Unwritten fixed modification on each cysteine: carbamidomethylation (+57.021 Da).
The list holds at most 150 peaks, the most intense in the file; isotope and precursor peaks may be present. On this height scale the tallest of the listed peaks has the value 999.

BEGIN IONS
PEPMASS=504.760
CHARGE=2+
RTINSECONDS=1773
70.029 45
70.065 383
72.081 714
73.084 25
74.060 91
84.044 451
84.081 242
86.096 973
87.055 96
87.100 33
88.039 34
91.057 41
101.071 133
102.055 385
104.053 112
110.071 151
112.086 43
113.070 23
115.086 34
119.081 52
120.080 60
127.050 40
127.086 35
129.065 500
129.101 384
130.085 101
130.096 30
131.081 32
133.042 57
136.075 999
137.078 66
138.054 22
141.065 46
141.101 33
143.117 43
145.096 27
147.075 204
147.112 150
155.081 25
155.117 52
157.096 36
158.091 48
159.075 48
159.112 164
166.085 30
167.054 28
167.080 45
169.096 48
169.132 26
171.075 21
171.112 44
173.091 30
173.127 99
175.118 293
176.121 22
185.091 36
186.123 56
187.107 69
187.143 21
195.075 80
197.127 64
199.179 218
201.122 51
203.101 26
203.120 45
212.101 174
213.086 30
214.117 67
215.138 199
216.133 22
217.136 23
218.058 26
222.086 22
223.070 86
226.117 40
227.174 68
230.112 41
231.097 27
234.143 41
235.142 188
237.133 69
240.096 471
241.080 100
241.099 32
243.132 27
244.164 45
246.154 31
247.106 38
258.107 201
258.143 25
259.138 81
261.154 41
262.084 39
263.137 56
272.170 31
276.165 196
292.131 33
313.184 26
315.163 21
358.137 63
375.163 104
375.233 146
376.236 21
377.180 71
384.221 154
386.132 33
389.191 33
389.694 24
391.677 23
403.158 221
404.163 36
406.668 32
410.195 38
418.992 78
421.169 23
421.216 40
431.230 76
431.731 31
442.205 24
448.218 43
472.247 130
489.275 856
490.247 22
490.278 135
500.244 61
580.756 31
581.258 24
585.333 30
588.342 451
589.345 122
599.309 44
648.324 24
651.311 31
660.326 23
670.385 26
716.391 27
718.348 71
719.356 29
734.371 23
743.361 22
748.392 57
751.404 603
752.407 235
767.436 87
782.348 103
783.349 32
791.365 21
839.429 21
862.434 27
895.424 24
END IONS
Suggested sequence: EQYVNVTR, 0.99
Modifications: none; Elemental formula: C43H69N13O15; Calculated monoisotopic mass: 1007.5036 Da; Explained intensity: 52%; Bond coverage: 6 of 7; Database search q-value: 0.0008; Order not fixed by the main ion series: E1-Q2
Peaks accounted for: 72.081 = imm. V, 73.084 = imm. V M+1, 74.060 = imm. T, 84.044 = imm. E-H2O, 87.055 = imm. N, 101.071 = imm. Q, 102.055 = a(1), 112.086 = imm. R-NH3, 136.075 = imm. Y, 137.078 = imm. Y M+1, 158.091 = y(1)-NH3, 173.127 = int. VT-CO, 175.118 = y(1), 176.121 = y(1) M+1, 186.123 = int. VN-CO, 201.122 = int. VT, 214.117 = int. VN, 230.112 = a(2), 235.142 = int. YV-CO, 240.096 = b(2)-H2O, 241.080 = b(2)-NH3, 241.099 = b(2)-H2O M+1, 258.107 = b(2), 259.138 = y(2)-NH3, 263.137 = int. YV, 276.165 = y(2), 313.184 = int. VNV, 315.163 = int. NVT, 375.233 = y(3), 376.236 = y(3) M+1, 377.180 = int. YVN, 403.158 = b(3)-H2O, 404.163 = b(3)-H2O M+1, 421.169 = b(3), 431.230 = y(7)-H2O++, 431.731 = y(7)-H2O++ M+1, 472.247 = y(4)-NH3, 489.275 = y(4), 490.278 = y(4) M+1, 588.342 = y(5), 589.345 = y(5) M+1, 734.371 = y(6)-NH3, 751.404 = y(6), 752.407 = y(6) M+1, 862.434 = y(7)-NH3

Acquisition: Sampled organism(s): Sparus aurata. Recorded for this sample: material: skin mucus; treatment: hypoxia. Enzyme used for proteolysis: trypsin. MS/MS acquired on Q Exactive.